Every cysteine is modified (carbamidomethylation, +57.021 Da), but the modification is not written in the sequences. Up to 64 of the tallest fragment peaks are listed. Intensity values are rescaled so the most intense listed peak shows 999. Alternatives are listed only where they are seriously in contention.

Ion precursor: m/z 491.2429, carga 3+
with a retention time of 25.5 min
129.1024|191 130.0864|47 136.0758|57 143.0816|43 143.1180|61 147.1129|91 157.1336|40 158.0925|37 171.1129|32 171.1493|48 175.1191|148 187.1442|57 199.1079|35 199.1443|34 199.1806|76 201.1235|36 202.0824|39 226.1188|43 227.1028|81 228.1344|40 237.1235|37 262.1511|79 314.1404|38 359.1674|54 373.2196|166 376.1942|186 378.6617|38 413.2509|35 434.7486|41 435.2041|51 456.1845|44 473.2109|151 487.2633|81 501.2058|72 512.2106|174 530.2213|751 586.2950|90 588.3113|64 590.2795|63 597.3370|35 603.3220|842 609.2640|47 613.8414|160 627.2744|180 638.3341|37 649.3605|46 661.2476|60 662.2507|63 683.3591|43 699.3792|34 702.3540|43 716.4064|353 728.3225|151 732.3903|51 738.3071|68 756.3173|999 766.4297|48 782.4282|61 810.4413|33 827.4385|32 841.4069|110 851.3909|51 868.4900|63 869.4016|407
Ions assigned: 175.1191 [y1 +R], 262.1511 [y2 +S], 376.1942 [y3 +N], 603.3220 [y5 +LN], 716.4064 [y6 +L], 530.2213 [b4], 627.2744 [b5 +P], 314.1404 [b5(2+)], 756.3173 [b6 +E], 378.6617 [b6(2+)], 869.4016 [b7 +L], 435.2041 [b7(2+)], 158.0925 [y1-NH3], 359.1674 [y3-NH3], 473.2109 [y4-NH3], 586.2950 [y5-NH3], 699.3792 [y6-NH3], 827.4385 [y7-H2O], 512.2106 [b4-H2O], 609.2640 [b5-H2O], 738.3071 [b6-H2O], 851.3909 [b7-H2O], 728.3225 [a6], 841.4069 [a7], 199.1079 [int(PE-CO)], 202.0824 [int(NS)], 227.1028 [int(PE)], 228.1344 [int(LN)]
Proposed peptides:
1) EREDPELLNNSR, confident, 99%
PTMs: none; Molecular formula: C59H98N20O24; Precursor error: +0.4 ppm; Stretches of unproven order: E1-D4, L8-N9

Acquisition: Species listed for the study: Sulfurospirillum multivorans and Sulfurospirillum cavolei NBRC 109482. Sample details: material: cells; extract: crude extract, short SDS gel cleanup. Digested with trypsin. Acquisition: HCD on Orbitrap Fusion.